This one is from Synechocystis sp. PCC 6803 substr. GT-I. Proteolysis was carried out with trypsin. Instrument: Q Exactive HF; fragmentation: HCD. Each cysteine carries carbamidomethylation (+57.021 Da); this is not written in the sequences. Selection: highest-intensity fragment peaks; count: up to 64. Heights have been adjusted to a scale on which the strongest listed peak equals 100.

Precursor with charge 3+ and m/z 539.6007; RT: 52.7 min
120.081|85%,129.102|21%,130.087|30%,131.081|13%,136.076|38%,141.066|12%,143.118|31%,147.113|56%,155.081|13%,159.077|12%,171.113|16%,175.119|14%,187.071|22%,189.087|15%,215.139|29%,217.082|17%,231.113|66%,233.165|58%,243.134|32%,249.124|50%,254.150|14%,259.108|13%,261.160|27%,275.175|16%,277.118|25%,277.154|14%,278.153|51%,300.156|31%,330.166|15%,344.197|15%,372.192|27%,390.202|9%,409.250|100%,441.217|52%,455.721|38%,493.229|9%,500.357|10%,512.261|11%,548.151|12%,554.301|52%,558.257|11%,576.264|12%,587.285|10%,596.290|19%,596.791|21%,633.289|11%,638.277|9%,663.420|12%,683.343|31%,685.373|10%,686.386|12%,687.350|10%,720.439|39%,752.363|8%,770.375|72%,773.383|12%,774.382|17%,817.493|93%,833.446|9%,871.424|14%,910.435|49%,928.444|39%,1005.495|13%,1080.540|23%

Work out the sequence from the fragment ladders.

Precursor m/z 539.6007, charge 3+, neutral mass 1615.780 Da.

With water plus a proton (19.018) as the starting point, the y ladder from the C-terminus reads:
y1 147.113: +128.095 = K
y2 278.153: +131.040 = M
y3 441.217: +163.064 = Y
y4 554.301: +113.084 = L/I
y5 683.343: +129.042 = E
y6 770.375: +87.032 = S
y7 871.424: +101.049 = T
y8 928.444: +57.020 = G
Remaining mass between the last y ion and MH+: 688.34 = a stretch that the mass alone does not identify

Beginning at a proton (1.007), read the b ions from the N-terminus:
b2 277.118: +276.111 = a gap that fits E + F (order open)
b3 390.202: +113.084 = L/I
b 576.264: +186.062 = a gap that fits W, or A + D, or E + G (order open)

b 576.264 plus y 928.444 differs from the neutral mass plus two protons by 113.09 = L/I

What the steps support is [276.111 Da]L[186.062 Da]LGTSELYMK; they leave the rest open. Leu and Ile weigh the same, so both are written L.

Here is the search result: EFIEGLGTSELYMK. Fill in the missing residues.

- EF: calculated 276.111, observed 276.111
- EG: calculated 186.064, observed 186.062
Whole peptide: calculated 1615.780 Da, measured 1615.780.

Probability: 0.99
What each peak is: 120.081 [Imm-F] | 770.375 [y6] | 233.165 [FI-CO internal] | 147.113 [y1] | 554.301 [y4] | 441.217 [y3] | 278.153 [y2] | 249.124 [a2] | 910.435 [y8-H2O] | 928.444 [y8] | 455.721 [y8-H2O(2+)] | 136.076 [Imm-Y] | 243.134 [IE internal] | 143.118 [GL-CO internal] | 300.156 [IEG internal] | 683.343 [y5] | 130.087 [y1-NH3] | 215.139 [IE-CO internal] | 261.160 [FI internal] | 372.192 [b3-H2O] | 277.118 [b2] | 1080.540 [y10-H2O] | 187.071 [EG internal] | 129.102 [y1-H2O] | 217.082 [SE internal] | 171.113 [GL internal] | 330.166 [SEL internal] | 189.087 [TS internal] | 871.424 [y7] | 277.154 [LY internal] | 259.108 [b2-H2O] | 131.081 [GT-CO internal] | 159.077 [GT internal] | 576.264 [b5] | 141.066 [GT-H2O internal] | 512.261 [y9-H2O(2+)] | 558.257 [b5-H2O] | 390.202 [b3] | 493.229 [SELY internal] | 752.363 [y6-H2O]